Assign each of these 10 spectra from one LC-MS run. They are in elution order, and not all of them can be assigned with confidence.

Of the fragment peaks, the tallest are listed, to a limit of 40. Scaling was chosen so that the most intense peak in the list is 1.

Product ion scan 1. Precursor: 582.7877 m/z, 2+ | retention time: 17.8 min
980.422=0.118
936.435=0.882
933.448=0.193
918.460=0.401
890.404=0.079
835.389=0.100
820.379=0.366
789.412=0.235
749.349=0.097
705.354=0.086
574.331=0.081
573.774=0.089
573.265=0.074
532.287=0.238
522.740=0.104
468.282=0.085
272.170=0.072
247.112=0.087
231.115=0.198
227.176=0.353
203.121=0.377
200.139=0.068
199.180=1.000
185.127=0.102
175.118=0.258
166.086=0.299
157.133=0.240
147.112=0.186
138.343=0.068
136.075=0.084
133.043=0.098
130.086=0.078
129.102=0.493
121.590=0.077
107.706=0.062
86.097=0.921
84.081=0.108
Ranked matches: {"VM(+15.99)ESQASLQR": 0.90}
Molecular formula: C46H81N15O18S
Explained intensity: 25%
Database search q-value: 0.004
Peak labels:
980.422=0.118 [?]
936.435=0.882 [?]
933.448=0.193 [?]
918.460=0.401 [y8]
890.404=0.079 [?]
835.389=0.100 [?]
820.379=0.366 [?]
789.412=0.235 [y7]
749.349=0.097 [?]
705.354=0.086 [?]
574.331=0.081 [y5]
573.774=0.089 [parent-H2O++]
573.265=0.074 [?]
532.287=0.238 [?]
522.740=0.104 [?]
468.282=0.085 [?]
272.170=0.072 [?]
247.112=0.087 [b2]
231.115=0.198 [?]
227.176=0.353 [?]
203.121=0.377 [?]
200.139=0.068 [?]
199.180=1.000 [?]
185.127=0.102 [?]
175.118=0.258 [y1]
166.086=0.299 [?]
157.133=0.240 [?]
147.112=0.186 [?]
138.343=0.068 [?]
136.075=0.084 [?]
133.043=0.098 [?]
130.086=0.078 [?]
129.102=0.493 [?]
121.590=0.077 [?]
107.706=0.062 [?]
86.097=0.921 [imm(L/I)]
84.081=0.108 [?]

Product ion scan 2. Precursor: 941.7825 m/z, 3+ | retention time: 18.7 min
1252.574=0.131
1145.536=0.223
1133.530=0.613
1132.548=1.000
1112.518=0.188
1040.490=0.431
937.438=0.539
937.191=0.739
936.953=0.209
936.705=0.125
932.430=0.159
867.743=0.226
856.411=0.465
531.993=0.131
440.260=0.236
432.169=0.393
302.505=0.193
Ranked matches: {"SSQEKPSPPSSPPKEDSSSQQSTPPAR": 0.60}
Peak labels:
1252.574=0.131 [y24-NH3++]
1145.536=0.223 [y11]
1133.530=0.613 [?]
1132.548=1.000 [y22++]
1112.518=0.188 [b11]
1040.490=0.431 [y20++]
937.438=0.539 [?]
937.191=0.739 [?]
936.953=0.209 [?]
936.705=0.125 [?]
932.430=0.159 [?]
867.743=0.226 [?]
856.411=0.465 [y16++]
531.993=0.131 [?]
440.260=0.236 [y4]
432.169=0.393 [b4]
302.505=0.193 [?]

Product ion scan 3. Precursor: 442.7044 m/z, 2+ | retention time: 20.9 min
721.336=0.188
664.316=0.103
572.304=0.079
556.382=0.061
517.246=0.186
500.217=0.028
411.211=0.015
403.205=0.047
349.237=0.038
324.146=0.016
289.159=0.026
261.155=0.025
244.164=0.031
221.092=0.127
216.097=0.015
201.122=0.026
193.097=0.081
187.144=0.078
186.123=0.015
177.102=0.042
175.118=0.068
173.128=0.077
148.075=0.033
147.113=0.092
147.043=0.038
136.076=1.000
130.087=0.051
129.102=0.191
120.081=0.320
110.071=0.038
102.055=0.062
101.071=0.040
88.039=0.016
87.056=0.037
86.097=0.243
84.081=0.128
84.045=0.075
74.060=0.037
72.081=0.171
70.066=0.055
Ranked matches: {"YGFNNNR": 0.99}
Molecular formula: C38H53N13O12
Explained intensity: 56%
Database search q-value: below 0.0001
Source protein: alpha-glucosidase (A0A7M6URF2)
Peak labels:
721.336=0.188 [y6]
664.316=0.103 [y5]
572.304=0.079 [?]
556.382=0.061 [?]
517.246=0.186 [y4]
500.217=0.028 [y4-NH3]
411.211=0.015 [?]
403.205=0.047 [y3]
349.237=0.038 [?]
324.146=0.016 [y5-NH3++]
289.159=0.026 [y2]
261.155=0.025 [?]
244.164=0.031 [?]
221.092=0.127 [b2]
216.097=0.015 [?]
201.122=0.026 [?]
193.097=0.081 [a2]
187.144=0.078 [?]
186.123=0.015 [?]
177.102=0.042 [?]
175.118=0.068 [y1]
173.128=0.077 [?]
148.075=0.033 [?]
147.113=0.092 [?]
147.043=0.038 [?]
136.076=1.000 [imm(Y)]
130.087=0.051 [?]
129.102=0.191 [?]
120.081=0.320 [imm(F)]
110.071=0.038 [?]
102.055=0.062 [?]
101.071=0.040 [?]
88.039=0.016 [?]
87.056=0.037 [imm(N)]
86.097=0.243 [?]
84.081=0.128 [?]
84.045=0.075 [?]
74.060=0.037 [?]
72.081=0.171 [?]
70.066=0.055 [?]

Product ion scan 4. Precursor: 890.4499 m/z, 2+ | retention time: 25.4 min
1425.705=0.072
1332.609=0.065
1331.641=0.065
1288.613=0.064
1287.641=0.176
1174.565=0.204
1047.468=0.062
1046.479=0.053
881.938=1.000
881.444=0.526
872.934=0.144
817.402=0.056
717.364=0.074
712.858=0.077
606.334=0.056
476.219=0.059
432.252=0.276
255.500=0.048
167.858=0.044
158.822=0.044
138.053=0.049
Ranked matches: {"QVQHLQQELEDERK": 0.90}
Molecular formula: C74H122N24O27
Explained intensity: 80%
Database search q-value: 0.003
Peak labels:
1425.705=0.072 [?]
1332.609=0.065 [?]
1331.641=0.065 [b11-NH3]
1288.613=0.064 [?]
1287.641=0.176 [y10]
1174.565=0.204 [y9]
1047.468=0.062 [?]
1046.479=0.053 [?]
881.938=1.000 [parent-NH3++]
881.444=0.526 [parent-H2O++]
872.934=0.144 [?]
817.402=0.056 [b13++]
717.364=0.074 [b6-NH3]
712.858=0.077 [y11++]
606.334=0.056 [b5]
476.219=0.059 [b4-NH3]
432.252=0.276 [y3]
255.500=0.048 [?]
167.858=0.044 [?]
158.822=0.044 [?]
138.053=0.049 [?]

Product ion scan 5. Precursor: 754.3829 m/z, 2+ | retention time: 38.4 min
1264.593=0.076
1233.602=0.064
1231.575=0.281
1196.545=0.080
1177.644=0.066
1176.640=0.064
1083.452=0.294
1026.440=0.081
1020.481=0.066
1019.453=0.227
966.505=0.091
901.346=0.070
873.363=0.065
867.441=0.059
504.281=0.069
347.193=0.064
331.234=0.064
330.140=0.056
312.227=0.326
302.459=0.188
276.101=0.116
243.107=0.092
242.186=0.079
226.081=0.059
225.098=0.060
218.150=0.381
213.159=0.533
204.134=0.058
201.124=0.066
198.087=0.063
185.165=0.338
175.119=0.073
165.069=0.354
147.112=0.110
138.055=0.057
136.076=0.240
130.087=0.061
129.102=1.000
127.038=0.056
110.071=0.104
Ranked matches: {"VLVIGGGTGGC(+57.02)TM(+15.99)AAK": 0.90}
Molecular formula: C62H110N18O21S2
Explained intensity: 56%
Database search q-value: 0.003
Source protein: Sulfide:quinone oxidoreductase, mitochondrial (A0A7M7G480)
Peak labels:
1264.593=0.076 [?]
1233.602=0.064 [?]
1231.575=0.281 [?]
1196.545=0.080 [y13]
1177.644=0.066 [?]
1176.640=0.064 [?]
1083.452=0.294 [y12]
1026.440=0.081 [y11]
1020.481=0.066 [?]
1019.453=0.227 [y12-CH4SO]
966.505=0.091 [?]
901.346=0.070 [?]
873.363=0.065 [?]
867.441=0.059 [?]
504.281=0.069 [?]
347.193=0.064 [?]
331.234=0.064 [?]
330.140=0.056 [?]
312.227=0.326 [b3]
302.459=0.188 [?]
276.101=0.116 [?]
243.107=0.092 [?]
242.186=0.079 [?]
226.081=0.059 [?]
225.098=0.060 [?]
218.150=0.381 [y2]
213.159=0.533 [b2]
204.134=0.058 [?]
201.124=0.066 [y2-NH3]
198.087=0.063 [?]
185.165=0.338 [a2]
175.119=0.073 [?]
165.069=0.354 [?]
147.112=0.110 [y1]
138.055=0.057 [?]
136.076=0.240 [?]
130.087=0.061 [y1-NH3]
129.102=1.000 [y1-H2O]
127.038=0.056 [?]
110.071=0.104 [?]

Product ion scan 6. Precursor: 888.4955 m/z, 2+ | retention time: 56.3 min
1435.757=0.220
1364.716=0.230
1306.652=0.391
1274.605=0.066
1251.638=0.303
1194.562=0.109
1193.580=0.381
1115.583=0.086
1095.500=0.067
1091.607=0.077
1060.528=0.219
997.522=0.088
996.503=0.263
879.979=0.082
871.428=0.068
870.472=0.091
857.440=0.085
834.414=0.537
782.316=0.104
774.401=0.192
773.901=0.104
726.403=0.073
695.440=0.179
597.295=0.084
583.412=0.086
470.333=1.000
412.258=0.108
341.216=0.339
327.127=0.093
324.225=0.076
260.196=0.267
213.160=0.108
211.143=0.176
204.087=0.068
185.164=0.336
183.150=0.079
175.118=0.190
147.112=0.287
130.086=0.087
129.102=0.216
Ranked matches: {"LVQALC(+57.02)NEHQIPLIK": 0.99}
Molecular formula: C79H134N22O22S
Explained intensity: 69%
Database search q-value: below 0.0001
Source protein: 40S ribosomal protein S12 (100114141, A0A7M7LM97)
Peak labels:
1435.757=0.220 [y12]
1364.716=0.230 [y11]
1306.652=0.391 [b11]
1274.605=0.066 [?]
1251.638=0.303 [y10]
1194.562=0.109 [?]
1193.580=0.381 [b10]
1115.583=0.086 [?]
1095.500=0.067 [?]
1091.607=0.077 [y9]
1060.528=0.219 [?]
997.522=0.088 [?]
996.503=0.263 [?]
879.979=0.082 [parent-NH3++]
871.428=0.068 [?]
870.472=0.091 [?]
857.440=0.085 [?]
834.414=0.537 [?]
782.316=0.104 [?]
774.401=0.192 [y13-NH3++ isotope]
773.901=0.104 [y13-NH3++]
726.403=0.073 [?]
695.440=0.179 [?]
597.295=0.084 [b10++]
583.412=0.086 [y5]
470.333=1.000 [y4]
412.258=0.108 [b4]
341.216=0.339 [b3]
327.127=0.093 [?]
324.225=0.076 [internal IPL]
260.196=0.267 [y2]
213.160=0.108 [b2]
211.143=0.176 [internal IP]
204.087=0.068 [?]
185.164=0.336 [a2]
183.150=0.079 [internal IP-CO]
175.118=0.190 [?]
147.112=0.287 [y1]
130.086=0.087 [y1-NH3]
129.102=0.216 [y1-H2O]

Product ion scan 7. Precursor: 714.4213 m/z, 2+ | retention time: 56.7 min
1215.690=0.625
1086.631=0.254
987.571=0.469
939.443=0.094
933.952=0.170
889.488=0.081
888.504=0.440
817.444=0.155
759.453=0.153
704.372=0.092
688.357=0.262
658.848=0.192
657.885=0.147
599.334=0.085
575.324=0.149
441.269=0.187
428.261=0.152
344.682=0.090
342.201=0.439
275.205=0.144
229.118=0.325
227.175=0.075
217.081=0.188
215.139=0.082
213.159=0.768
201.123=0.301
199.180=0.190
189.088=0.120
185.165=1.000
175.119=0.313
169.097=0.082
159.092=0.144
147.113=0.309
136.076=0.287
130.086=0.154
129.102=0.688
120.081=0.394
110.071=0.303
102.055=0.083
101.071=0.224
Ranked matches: {"IVEVVEEELIKK": 0.99}
Molecular formula: C65H114N14O21
Explained intensity: 66%
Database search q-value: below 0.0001
Source protein: Cullin family profile domain-containing protein (100123007, A0A7M7HA55)
Peak labels:
1215.690=0.625 [y10]
1086.631=0.254 [y9]
987.571=0.469 [y8]
939.443=0.094 [?]
933.952=0.170 [?]
889.488=0.081 [?]
888.504=0.440 [y7]
817.444=0.155 [?]
759.453=0.153 [y6]
704.372=0.092 [?]
688.357=0.262 [?]
658.848=0.192 [?]
657.885=0.147 [y11++]
599.334=0.085 [y10-H2O++]
575.324=0.149 [?]
441.269=0.187 [b4]
428.261=0.152 [?]
344.682=0.090 [?]
342.201=0.439 [b3]
275.205=0.144 [y2]
229.118=0.325 [internal VE]
227.175=0.075 [internal LI]
217.081=0.188 [?]
215.139=0.082 [?]
213.159=0.768 [b2]
201.123=0.301 [internal VE-CO]
199.180=0.190 [internal LI-CO]
189.088=0.120 [?]
185.165=1.000 [a2]
175.119=0.313 [?]
169.097=0.082 [?]
159.092=0.144 [?]
147.113=0.309 [y1]
136.076=0.287 [?]
130.086=0.154 [y1-NH3]
129.102=0.688 [y1-H2O]
120.081=0.394 [?]
110.071=0.303 [?]
102.055=0.083 [imm(E)]
101.071=0.224 [?]

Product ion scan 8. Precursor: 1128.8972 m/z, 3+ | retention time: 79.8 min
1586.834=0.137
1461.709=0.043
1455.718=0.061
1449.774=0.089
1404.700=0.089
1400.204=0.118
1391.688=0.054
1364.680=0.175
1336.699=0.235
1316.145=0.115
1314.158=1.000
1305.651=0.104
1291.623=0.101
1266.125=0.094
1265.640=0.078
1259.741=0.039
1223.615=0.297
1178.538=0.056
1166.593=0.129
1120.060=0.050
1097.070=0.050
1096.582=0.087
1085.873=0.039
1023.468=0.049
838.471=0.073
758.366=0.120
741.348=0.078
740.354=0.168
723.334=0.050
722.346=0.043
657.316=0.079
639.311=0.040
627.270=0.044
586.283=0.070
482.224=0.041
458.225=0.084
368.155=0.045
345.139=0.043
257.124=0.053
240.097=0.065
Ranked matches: {"LSEQQATPPTADEETTVHIIGPFFSVQSAQR": 0.90}
Molecular formula: C148H230N40O51
Explained intensity: 74%
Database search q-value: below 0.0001
Peak labels:
1586.834=0.137 [y14]
1461.709=0.043 [?]
1455.718=0.061 [y27-NH3++]
1449.774=0.089 [y13]
1404.700=0.089 [?]
1400.204=0.118 [y26++]
1391.688=0.054 [y26-NH3++]
1364.680=0.175 [y25++]
1336.699=0.235 [y12]
1316.145=0.115 [?]
1314.158=1.000 [y24++]
1305.651=0.104 [b24++]
1291.623=0.101 [?]
1266.125=0.094 [?]
1265.640=0.078 [y23++]
1259.741=0.039 [?]
1223.615=0.297 [y11]
1178.538=0.056 [?]
1166.593=0.129 [y10]
1120.060=0.050 [?]
1097.070=0.050 [?]
1096.582=0.087 [?]
1085.873=0.039 [?]
1023.468=0.049 [?]
838.471=0.073 [?]
758.366=0.120 [b7]
741.348=0.078 [b7-NH3]
740.354=0.168 [b7-H2O]
723.334=0.050 [?]
722.346=0.043 [?]
657.316=0.079 [b6]
639.311=0.040 [b6-H2O]
627.270=0.044 [?]
586.283=0.070 [b5]
482.224=0.041 [internal PPTAD]
458.225=0.084 [b4]
368.155=0.045 [?]
345.139=0.043 [internal SEQ]
257.124=0.053 [internal QQ]
240.097=0.065 [?]

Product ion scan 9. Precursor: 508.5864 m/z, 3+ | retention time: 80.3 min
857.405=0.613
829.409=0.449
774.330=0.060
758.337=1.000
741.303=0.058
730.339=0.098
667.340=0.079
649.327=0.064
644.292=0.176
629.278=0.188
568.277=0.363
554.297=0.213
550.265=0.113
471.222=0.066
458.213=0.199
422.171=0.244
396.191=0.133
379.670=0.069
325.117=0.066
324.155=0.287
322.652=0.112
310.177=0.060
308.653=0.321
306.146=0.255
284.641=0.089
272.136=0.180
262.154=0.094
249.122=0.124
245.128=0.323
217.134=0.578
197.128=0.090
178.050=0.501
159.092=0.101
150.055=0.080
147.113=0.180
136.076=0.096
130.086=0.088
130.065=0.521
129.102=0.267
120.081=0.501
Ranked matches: not identified

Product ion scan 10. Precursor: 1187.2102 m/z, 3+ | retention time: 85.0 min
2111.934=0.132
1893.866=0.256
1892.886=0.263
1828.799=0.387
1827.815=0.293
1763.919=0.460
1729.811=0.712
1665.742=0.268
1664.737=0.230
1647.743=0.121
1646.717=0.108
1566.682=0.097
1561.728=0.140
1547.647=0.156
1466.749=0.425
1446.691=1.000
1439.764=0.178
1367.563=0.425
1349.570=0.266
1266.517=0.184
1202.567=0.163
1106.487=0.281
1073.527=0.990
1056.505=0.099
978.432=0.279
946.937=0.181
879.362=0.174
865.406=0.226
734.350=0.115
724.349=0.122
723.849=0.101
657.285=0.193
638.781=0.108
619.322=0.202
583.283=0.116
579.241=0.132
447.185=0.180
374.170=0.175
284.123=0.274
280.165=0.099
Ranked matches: no reliable match

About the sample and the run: organism=Nasonia vitripennis. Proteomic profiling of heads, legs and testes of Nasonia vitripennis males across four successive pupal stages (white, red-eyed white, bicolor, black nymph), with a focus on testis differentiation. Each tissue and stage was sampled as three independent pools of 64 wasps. Protein digestion was performed with trypsin. Data were collected on Q Exactive HF.